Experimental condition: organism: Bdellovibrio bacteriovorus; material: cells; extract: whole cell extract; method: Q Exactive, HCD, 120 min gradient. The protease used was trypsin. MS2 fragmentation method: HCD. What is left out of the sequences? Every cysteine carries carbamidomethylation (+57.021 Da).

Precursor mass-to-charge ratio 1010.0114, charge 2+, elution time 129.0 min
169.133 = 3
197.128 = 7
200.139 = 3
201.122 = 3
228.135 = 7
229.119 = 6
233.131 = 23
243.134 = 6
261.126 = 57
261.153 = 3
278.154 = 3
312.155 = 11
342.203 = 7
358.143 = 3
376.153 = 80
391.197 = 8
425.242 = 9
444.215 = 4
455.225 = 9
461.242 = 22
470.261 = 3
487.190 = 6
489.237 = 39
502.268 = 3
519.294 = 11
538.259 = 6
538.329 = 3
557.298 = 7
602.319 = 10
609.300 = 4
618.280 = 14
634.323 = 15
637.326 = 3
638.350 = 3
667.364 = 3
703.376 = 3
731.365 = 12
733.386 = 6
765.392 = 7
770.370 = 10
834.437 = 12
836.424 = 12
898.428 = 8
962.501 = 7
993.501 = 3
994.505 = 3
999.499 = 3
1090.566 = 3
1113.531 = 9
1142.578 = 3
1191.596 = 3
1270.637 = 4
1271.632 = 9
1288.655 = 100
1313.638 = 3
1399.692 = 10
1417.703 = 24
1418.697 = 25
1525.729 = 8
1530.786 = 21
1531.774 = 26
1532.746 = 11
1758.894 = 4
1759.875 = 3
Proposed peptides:
1. M[+15.9949]LDILEPTQQTVDQLMK (99%)
Monoisotopic mass: 2018.0064 Da
Error: +0.9 ppm
Share of listed intensity explained: 75%
Bond coverage: 13 of 16
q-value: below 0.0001
Protein match: Small ribosomal subunit protein uS10 (rpsJ, Q6MJ14)
Position in protein: 73-89
Taxon: Bdellovibrio bacteriovorus
Annotated peaks:
197.128 → b2-CH4SO
201.122 → int. TV
229.119 → int. LD
233.131 → a2
243.134 → int. LE
261.126 → b2
278.154 → y2
312.155 → b3-CH4SO
342.203 → int. LDI
358.143 → b3-H2O
376.153 → b3
425.242 → b4-CH4SO
455.225 → int. PTQQ
461.242 → a4
489.237 → b4
502.268 → y4-NH3
519.294 → y4
602.319 → b5
634.323 → y5
667.364 → b6-CH4SO
731.365 → b6
733.386 → y6
834.437 → y7
962.501 → y8
1090.566 → y9
1191.596 → y10
1270.637 → y11-H2O
1271.632 → y11-NH3
1288.655 → y11
1399.692 → y12-H2O
1417.703 → y12
1418.697 → y12 M+1
1530.786 → y13
1758.894 → y15